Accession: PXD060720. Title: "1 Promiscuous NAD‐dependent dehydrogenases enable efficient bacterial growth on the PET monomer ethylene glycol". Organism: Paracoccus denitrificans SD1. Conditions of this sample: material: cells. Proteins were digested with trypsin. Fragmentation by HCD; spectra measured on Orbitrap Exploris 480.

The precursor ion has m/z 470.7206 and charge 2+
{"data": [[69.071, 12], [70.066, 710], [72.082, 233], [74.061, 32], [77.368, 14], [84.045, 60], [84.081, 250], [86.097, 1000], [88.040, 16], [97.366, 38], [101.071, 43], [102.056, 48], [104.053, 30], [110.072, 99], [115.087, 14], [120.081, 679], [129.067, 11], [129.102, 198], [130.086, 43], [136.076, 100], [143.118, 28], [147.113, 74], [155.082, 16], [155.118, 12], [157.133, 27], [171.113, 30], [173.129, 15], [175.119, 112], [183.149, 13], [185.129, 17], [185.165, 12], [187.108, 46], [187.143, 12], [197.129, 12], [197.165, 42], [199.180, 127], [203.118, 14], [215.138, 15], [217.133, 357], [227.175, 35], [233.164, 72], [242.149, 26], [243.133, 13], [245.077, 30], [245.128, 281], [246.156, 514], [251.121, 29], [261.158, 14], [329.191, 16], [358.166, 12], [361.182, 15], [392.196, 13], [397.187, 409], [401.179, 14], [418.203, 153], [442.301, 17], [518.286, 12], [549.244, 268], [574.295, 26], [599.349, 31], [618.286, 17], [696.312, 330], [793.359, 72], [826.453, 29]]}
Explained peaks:
mz,ion
175.119,y1
246.156,y2
361.182,y3
418.203,y4
549.244,y5
696.312,y6
793.359,y7
397.187,y7^2+
245.128,b2
392.196,b3
401.179,y4-17
217.133,a2
70.066,imm. P
104.053,imm. M
120.081,imm. F
Peptide: FPFMGN[Deamidated]AR (99%)
Formula: C43H61N11O11S
Error: -0.7 ppm
Share of listed intensity explained: 56%
Backbone bonds with an ion: 7 of 7
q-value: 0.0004
Observed mass: 939.427 Da
Residues the ladder does not order: none